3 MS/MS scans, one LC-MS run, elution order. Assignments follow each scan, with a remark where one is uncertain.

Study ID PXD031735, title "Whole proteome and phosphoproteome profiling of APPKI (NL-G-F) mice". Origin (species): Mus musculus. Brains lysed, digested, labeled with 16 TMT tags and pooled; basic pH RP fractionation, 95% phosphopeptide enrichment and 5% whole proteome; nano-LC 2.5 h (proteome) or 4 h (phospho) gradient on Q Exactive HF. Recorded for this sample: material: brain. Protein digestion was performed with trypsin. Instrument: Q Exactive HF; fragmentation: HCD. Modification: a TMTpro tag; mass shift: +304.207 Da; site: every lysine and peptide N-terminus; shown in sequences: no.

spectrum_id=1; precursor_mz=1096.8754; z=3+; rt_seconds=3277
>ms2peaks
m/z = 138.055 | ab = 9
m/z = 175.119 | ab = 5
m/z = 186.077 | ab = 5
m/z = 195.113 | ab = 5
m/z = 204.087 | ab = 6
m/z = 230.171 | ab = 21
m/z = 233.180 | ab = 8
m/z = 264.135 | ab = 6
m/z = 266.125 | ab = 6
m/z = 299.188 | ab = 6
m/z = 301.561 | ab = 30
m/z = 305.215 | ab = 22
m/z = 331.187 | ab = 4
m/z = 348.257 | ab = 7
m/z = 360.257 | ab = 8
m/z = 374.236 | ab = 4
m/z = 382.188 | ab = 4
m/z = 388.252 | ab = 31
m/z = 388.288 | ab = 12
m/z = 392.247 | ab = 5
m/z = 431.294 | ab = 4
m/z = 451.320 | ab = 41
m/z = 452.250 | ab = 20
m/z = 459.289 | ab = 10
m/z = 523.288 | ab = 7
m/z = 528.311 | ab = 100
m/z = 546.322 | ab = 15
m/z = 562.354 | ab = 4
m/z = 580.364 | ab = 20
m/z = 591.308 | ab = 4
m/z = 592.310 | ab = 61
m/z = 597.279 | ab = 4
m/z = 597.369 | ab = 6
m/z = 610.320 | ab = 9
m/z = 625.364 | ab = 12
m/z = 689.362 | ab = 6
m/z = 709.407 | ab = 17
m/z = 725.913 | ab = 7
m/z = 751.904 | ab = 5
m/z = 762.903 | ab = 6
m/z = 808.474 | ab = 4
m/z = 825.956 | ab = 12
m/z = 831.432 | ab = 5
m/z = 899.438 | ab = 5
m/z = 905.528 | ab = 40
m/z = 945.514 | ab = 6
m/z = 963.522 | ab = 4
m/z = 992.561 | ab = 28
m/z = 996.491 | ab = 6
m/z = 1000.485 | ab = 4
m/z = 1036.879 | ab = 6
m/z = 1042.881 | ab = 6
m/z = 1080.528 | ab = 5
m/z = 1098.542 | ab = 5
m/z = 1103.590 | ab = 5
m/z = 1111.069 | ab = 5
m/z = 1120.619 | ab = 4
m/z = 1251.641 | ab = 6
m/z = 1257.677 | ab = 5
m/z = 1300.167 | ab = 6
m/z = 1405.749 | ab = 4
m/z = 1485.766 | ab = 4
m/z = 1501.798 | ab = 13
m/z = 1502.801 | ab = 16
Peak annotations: y1 451.32, y2 580.36, y3 709.41, y4 808.47, y5 905.53, y6 992.56, y7 1120.62, y8 1257.68, y10 1501.80, b1 452.25, b2 523.29, y2-H2O 562.35, y7-NH3 1103.59, b2-CH4SO 459.29, b3-H3PO4 592.31, b4-H3PO4 689.36, PFH internal 382.19, PFHQS internal 597.28, tag ion 305.22, y10 iso1 1502.80
Possible identities:
1. M[Oxidation]AS[Phospho]PPPSGPPSAAHTPFHQSPVEEK with an M+1 precursor 0.70
2. M[Oxidation]ASPPPS[Phospho]GPPSAAHTPFHQSPVEEK with an M+1 precursor 0.10
3. M[Oxidation]ASPPPSGPPSAAHT[Phospho]PFHQSPVEEK with an M+1 precursor 0.10
The site of the modification is ambiguous.
Organism: Mus musculus; Neutral mass: 3287.604 Da (M+1 peak)

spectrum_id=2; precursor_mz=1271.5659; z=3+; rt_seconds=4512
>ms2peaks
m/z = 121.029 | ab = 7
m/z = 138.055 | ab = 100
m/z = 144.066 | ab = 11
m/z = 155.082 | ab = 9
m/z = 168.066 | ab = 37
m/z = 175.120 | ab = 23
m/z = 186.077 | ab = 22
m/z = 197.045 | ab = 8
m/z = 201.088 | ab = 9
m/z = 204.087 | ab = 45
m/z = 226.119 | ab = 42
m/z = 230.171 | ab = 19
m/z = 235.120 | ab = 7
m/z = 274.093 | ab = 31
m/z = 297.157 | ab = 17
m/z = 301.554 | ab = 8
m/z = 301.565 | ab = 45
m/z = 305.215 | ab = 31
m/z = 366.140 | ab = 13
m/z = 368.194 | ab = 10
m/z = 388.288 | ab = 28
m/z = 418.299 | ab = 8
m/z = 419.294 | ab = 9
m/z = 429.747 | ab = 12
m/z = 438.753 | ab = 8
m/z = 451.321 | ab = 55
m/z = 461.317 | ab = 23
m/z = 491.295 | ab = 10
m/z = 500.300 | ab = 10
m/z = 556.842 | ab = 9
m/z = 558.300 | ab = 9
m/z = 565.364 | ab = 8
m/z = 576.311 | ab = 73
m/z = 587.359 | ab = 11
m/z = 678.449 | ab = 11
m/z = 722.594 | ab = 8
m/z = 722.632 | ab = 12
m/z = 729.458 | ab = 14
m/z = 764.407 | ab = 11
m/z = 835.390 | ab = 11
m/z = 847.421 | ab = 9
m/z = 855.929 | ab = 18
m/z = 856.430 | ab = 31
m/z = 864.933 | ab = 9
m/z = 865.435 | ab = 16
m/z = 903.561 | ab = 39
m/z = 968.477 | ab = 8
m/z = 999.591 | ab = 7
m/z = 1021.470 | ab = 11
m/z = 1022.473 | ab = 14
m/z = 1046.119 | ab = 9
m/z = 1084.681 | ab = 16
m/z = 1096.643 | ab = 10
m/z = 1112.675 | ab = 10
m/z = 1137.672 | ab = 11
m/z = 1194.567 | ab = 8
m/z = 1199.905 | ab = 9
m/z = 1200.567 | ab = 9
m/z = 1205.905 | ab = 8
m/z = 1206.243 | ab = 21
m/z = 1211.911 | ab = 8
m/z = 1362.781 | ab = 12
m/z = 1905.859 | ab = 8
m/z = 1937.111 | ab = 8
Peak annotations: y1 175.12, y6 576.31, y9 835.39, y10 1021.47, b1 461.32, y6-H2O 558.30, b3-H3PO4 587.36, b5-H3PO4++ 429.75, b14-H3PO4++ 864.93, tag ion 305.22, b14-H3PO4++ iso1 865.44, y10 iso1 1022.47
Possible identities:
1. RGS[Phospho]RDVAGPQSESDLEES[Phospho]GPAAEWSGDGSGSLR with an M+2 precursor 0.55
2. RGSRDVAGPQSES[Phospho]DLEES[Phospho]GPAAEWSGDGSGSLR with an M+2 precursor 0.20
3. RGSRDVAGPQS[Phospho]ESDLEES[Phospho]GPAAEWSGDGSGSLR with an M+2 precursor 0.10
The site of the modification is ambiguous.
Organism: Mus musculus; Neutral mass: 3811.676 Da (M+2 peak)

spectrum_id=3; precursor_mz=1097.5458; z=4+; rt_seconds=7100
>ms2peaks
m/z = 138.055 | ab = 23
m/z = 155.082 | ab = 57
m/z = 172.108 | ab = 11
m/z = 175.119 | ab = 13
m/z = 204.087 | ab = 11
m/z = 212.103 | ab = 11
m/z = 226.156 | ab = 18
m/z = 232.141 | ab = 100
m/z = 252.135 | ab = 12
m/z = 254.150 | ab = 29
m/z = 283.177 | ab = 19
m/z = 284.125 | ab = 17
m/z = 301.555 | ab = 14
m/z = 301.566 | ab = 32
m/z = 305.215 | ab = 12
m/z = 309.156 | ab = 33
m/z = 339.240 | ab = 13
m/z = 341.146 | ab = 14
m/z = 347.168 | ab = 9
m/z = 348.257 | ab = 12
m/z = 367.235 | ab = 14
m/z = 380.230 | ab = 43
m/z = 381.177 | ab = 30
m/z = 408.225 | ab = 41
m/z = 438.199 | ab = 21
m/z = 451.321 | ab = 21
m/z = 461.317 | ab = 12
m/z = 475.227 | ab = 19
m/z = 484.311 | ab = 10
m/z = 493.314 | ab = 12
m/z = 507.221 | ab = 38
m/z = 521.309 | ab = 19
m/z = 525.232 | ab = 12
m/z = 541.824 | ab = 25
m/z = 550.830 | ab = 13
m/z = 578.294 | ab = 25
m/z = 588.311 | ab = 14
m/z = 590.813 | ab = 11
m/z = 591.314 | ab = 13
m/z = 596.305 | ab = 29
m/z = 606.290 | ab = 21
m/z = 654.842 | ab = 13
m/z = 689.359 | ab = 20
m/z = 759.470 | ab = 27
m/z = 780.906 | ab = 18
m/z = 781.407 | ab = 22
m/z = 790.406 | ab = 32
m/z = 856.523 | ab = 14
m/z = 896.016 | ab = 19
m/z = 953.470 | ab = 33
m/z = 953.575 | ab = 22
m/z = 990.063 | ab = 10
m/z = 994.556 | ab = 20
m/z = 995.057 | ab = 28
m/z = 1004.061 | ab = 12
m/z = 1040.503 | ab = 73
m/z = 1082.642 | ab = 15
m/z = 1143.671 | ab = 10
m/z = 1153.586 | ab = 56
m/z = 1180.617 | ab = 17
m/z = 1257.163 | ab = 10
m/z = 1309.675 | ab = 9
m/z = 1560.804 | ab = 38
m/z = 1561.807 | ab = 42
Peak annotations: y1 175.12, y2 232.14, y3 347.17, y4 475.23, y5 588.31, y6 689.36, y7 790.41, y8 953.47, y9 1040.50, y10 1153.59, y12 1309.68, y15 1560.80, y15++ 780.91, b1 461.32, b6-H3PO4++ 493.31, b7-H2O 1180.62, b7-H3PO4++ 550.83, b7-H2O++ 590.81, b9-H2O++ 654.84, GPG internal 212.10, PPG internal 252.14, VPG internal 254.15, PGE internal 284.13, PGPG internal 309.16, DGAP internal 341.15, PIGV internal 367.24, PPGE internal 381.18, PGPGV internal 408.23, PPGEG internal 438.20, PGPGVI internal 521.31, PPGEGS internal 525.23, tag ion 305.22, b7-H2O++ iso1 591.31, y15++ iso1 781.41, y15 iso1 1561.81
Possible identities:
1. RVS[Phospho]RSLDGAPIGVVDQS[Phospho]PPGEGSVPGPGVISYTTIQDGR with an M+2 precursor 0.30
2. RVSRS[Phospho]LDGAPIGVVDQS[Phospho]PPGEGSVPGPGVISYTTIQDGR with an M+2 precursor 0.25
3. RVS[Phospho]RS[Phospho]LDGAPIGVVDQSPPGEGSVPGPGVISYTTIQDGR with an M+2 precursor 0.20
4. RVS[Phospho]RSLDGAPIGVVDQSPPGEGS[Phospho]VPGPGVISYTTIQDGR with an M+2 precursor 0.05
The site of the modification is ambiguous.
Organism: Mus musculus; Neutral mass: 4386.154 Da (M+2 peak)